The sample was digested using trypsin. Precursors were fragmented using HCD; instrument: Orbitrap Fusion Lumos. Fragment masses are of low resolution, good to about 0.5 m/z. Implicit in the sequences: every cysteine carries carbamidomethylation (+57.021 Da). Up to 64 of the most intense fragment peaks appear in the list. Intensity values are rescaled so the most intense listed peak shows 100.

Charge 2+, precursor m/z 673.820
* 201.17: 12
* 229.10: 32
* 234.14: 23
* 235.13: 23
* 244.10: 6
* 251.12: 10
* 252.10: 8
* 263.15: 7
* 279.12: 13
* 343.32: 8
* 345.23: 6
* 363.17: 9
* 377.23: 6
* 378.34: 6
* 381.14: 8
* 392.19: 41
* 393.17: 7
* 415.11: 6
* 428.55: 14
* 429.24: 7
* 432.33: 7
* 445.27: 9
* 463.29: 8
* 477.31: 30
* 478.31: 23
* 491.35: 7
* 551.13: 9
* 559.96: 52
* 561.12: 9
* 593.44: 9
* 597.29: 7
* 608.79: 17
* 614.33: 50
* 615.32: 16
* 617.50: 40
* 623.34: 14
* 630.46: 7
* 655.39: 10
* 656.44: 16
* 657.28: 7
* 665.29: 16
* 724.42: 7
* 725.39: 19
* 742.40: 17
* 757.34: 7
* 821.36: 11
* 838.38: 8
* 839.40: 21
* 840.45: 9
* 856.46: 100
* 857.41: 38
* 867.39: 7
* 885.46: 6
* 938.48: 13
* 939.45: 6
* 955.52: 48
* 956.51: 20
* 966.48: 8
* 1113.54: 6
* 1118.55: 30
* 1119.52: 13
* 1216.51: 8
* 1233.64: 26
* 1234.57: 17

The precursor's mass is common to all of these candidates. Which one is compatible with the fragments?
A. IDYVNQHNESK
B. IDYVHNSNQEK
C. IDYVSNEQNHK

A.

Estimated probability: 0.99
Assigned peaks: y2 (234.14), y3 (363.17), y4 (477.31), y5 (614.33), y6 (742.40), y7 (856.46), y8 (955.52), y9 (1118.55), y9 2+ (559.96), y10 (1233.64), y10 2+ (617.50), b2 (229.10), b3 (392.19), b4 (491.35), b9 (1113.54), y3-H2O (345.23), y5-NH3 (597.29), y6-H2O (724.42), y6-NH3 (725.39), y7-H2O (838.38), y7-NH3 (839.40), y8-NH3 (938.48), y10-NH3 (1216.51), b8-H2O (966.48), a2 (201.17), a4 (463.29), b3 13C (393.17), y5 13C (615.32), y7-NH3 13C (840.45), y7 13C (857.41), y8-NH3 13C (939.45), y8 13C (956.51), y9 13C (1119.52), y10 13C (1234.57)